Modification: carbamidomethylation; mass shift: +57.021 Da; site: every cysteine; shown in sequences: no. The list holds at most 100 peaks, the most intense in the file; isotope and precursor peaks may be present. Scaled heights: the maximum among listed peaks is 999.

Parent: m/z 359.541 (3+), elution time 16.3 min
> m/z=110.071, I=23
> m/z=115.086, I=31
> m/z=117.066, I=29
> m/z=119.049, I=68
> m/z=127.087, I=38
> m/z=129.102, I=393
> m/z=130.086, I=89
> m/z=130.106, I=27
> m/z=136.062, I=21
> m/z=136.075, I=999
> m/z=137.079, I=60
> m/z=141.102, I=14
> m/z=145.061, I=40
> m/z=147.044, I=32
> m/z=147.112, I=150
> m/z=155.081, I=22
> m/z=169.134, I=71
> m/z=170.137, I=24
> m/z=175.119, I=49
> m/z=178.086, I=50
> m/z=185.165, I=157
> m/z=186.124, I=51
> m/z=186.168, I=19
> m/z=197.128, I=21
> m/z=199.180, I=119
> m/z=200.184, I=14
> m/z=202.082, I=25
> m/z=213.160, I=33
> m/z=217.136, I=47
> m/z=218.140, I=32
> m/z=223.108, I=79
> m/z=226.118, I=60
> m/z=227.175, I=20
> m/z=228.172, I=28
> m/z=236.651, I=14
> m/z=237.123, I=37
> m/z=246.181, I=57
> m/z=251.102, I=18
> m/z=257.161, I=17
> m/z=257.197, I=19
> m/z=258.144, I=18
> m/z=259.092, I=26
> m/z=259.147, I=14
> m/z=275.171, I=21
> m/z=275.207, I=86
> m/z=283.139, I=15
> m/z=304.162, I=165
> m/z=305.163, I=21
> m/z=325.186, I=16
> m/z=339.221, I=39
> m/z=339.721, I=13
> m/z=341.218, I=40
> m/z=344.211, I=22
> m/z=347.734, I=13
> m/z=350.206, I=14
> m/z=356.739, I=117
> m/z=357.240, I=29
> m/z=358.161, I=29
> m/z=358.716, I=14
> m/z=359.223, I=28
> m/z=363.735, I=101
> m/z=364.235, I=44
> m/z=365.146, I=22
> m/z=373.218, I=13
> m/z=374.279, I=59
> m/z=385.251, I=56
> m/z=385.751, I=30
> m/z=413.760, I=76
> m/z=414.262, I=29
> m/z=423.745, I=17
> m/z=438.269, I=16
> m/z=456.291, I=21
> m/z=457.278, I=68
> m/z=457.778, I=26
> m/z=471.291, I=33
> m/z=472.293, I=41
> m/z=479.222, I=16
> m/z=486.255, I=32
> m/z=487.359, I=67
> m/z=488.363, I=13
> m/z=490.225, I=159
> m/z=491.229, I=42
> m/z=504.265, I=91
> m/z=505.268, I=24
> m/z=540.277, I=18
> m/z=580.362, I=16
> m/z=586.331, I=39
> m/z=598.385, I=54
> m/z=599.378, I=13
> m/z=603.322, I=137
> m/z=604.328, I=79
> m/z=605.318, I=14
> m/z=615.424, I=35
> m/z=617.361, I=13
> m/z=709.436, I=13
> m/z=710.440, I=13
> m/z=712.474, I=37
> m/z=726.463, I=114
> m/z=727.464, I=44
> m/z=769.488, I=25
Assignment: YSGGPQIVKK, 0.99
Formula: C49H81N13O14
Monoisotopic mass: 1075.6026 Da
Intensity explained: 57%
Cleavages seen: 9 of 9
Fragment assignments: 147.11 is y1; 275.21 is y2; 374.28 is y3; 487.36 is y4; 615.42 is y5; 712.47 is y6; 356.74 is y6^2; 769.49 is y7; 385.25 is y7^2; 413.76 is y8^2; 457.28 is y9^2; 251.10 is b2; 365.15 is b4; 129.10 is y1-18; 130.09 is y1-17; 257.20 is y2-18; 598.39 is y5-17; 223.11 is a2; 117.07 is int. SG-28; 127.09 is int. GP-28; 145.06 is int. SG; 155.08 is int. GP; 185.17 is int. IV-28; 202.08 is int. SGG; 213.16 is int. IV; 226.12 is int. PQ; 228.17 is int. VK; 283.14 is int. GPQ; 341.22 is int. QIV; 438.27 is int. PQIV; 136.08 is Y immonium; 130.11 is y1-18 13C; 137.08 is Y immonium 13C; 186.17 is int. IV-28 13C; 357.24 is y6^2 13C; 385.75 is y7^2 13C; 414.26 is y8^2 13C; 457.78 is y9^2 13C; 488.36 is y4 13C

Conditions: Species listed for the study: Homo sapiens and Mus musculus. The study asks what sacsin, the protein lost in the neurodegenerative ataxia ARSACS, does in neurons. Endogenous sacsin was immunoprecipitated from SH-SY5Y cells differentiated into neurons, with SACS knockout cells as the negative control, to find its interactors. Label-free proteomics compared cerebella of 5-month-old Sacs knockout and wild-type mice (3 each, each injected twice). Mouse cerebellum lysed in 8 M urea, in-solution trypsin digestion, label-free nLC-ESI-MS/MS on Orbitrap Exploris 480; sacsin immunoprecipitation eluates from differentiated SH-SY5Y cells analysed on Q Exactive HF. Sample details: strain: C57BL/6; material: cerebellum; genotype: wild type; extract: whole tissue lysate (8 M urea); method: Orbitrap Exploris 480. Digestion of the proteins employed trypsin. For these spectra the fragmentation method was HCD.